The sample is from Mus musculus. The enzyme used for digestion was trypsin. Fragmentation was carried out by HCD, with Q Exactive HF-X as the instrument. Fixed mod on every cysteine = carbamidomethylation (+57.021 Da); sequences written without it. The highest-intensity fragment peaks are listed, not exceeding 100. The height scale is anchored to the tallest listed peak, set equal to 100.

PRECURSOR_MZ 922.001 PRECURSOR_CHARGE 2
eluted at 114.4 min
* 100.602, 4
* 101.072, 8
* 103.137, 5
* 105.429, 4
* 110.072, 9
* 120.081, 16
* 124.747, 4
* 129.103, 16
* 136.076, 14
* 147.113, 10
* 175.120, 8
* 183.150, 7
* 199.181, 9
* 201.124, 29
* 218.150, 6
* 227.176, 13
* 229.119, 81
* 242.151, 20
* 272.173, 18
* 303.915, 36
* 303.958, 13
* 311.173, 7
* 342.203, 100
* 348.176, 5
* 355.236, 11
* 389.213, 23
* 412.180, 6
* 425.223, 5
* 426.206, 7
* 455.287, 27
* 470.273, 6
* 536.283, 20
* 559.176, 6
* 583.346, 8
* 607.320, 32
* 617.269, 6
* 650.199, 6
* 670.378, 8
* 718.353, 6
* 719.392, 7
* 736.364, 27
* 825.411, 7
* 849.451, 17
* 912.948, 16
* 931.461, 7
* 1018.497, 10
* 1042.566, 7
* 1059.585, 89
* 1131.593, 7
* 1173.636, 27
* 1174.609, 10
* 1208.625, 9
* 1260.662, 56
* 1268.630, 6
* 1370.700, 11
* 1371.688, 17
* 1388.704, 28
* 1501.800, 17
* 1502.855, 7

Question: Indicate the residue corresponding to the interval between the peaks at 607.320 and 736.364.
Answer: The gap equals 129.044 and corresponds to glutamate (E), which has a residue mass of 129.043.

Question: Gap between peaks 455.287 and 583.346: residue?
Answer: The interval measures 128.059 and matches glutamine (Q), residue mass 128.059.

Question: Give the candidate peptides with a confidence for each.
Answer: DIILQSNPLLEAFGNAK
Posterior probability: 99%

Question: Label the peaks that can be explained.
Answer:
  342.203 b3
  1059.585 y10
  229.119 b2
  1260.662 y12
  607.320 y6
  201.124 a2
  1173.636 y11
  736.364 y7
  455.287 b4
  389.213 y4
  242.151 int(LQ)
  536.283 y5
  1501.800 y14
  849.451 y8
  1371.688 y13-NH3
  120.081 Imm-F
  129.103 y1-H2O
  227.176 int(II)
  355.236 int(ILQ)
  1370.700 y13-H2O
  147.113 y1
  199.181 int(II-CO)
  670.378 b6
  583.346 b5
  101.072 Imm-Q
  1042.566 y10-NH3
  718.353 y7-H2O
  218.150 y2
  425.223 y8 2+

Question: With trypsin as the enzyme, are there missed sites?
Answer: Zero missed sites.

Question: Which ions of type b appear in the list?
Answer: b2, b3, b4, b5 and b6.